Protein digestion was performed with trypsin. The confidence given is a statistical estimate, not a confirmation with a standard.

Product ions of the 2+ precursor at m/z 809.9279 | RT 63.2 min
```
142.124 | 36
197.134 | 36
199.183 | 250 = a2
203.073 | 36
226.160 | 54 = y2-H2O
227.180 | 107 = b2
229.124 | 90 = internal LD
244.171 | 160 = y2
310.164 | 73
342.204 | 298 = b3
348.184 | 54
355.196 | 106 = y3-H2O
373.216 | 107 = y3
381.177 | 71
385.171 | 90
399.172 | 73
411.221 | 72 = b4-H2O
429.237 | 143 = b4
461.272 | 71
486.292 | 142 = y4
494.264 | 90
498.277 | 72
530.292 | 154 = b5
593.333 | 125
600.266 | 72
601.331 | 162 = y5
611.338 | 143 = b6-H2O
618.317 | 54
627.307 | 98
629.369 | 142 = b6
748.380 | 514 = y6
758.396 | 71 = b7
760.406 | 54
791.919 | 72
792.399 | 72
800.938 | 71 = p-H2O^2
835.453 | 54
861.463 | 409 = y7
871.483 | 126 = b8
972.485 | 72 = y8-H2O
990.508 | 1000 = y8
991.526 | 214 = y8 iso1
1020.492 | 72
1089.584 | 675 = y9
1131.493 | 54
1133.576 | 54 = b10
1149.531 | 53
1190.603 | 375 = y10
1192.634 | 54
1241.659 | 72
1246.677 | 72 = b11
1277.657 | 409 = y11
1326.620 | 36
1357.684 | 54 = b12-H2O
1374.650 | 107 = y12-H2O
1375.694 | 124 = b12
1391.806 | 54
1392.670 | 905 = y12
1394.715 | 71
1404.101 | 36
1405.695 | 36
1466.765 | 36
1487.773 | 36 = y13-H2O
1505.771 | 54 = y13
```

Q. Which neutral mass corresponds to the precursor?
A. 1617.841 Da [(m/z − 1.00728) × 2].

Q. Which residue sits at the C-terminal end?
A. K, that is, lysine.

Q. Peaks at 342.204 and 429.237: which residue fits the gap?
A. The gap is 87.033, which matches serine (S), residue mass 87.032.

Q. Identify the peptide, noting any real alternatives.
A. LLDSTVELFDIEPK
Assignment confidence: confident

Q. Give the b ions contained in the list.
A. b2, b3, b4, b5, b6, b7, b8, b10, b11 and b12.

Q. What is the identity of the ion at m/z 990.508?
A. m/z 990.508 is y8: the last 8 residues (ELFDIEPK), charge 1+.